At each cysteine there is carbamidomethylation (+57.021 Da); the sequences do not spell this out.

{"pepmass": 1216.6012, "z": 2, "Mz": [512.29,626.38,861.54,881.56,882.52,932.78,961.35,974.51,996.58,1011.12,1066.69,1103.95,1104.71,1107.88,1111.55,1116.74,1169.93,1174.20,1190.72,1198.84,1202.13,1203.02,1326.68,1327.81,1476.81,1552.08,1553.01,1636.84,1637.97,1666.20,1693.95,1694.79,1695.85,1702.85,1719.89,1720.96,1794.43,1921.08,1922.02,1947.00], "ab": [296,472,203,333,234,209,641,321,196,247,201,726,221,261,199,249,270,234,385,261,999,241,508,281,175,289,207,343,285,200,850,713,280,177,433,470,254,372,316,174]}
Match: (+26)-SLWVGGIGPNVSKDDLEEEFSK, probability 0.35; else another sequence or form, probability 0.65
Neutral mass: 2431.188 Da
Labelled peaks: 512.29 b4+, 626.38 b6+, 881.56 y7+, 882.52 y7+ isotope, 932.78 y17++, 961.35 y18++, 996.58 y8+, 1103.95 y20++, 1111.55 y9+, 1326.68 y11+, 1327.81 y11+ isotope, 1552.08 b15+, 1553.01 b15+ isotope, 1636.84 y14+, 1637.97 y14+ isotope, 1693.95 y15+, 1694.79 y15+ isotope, 1921.08 y18+, 1922.02 y18+ isotope

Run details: The sample comes from Arabidopsis thaliana. The digestion used trypsin. Instrument of acquisition: LTQ Orbitrap Velos. Expect fragment mass errors of up to 0.5 m/z.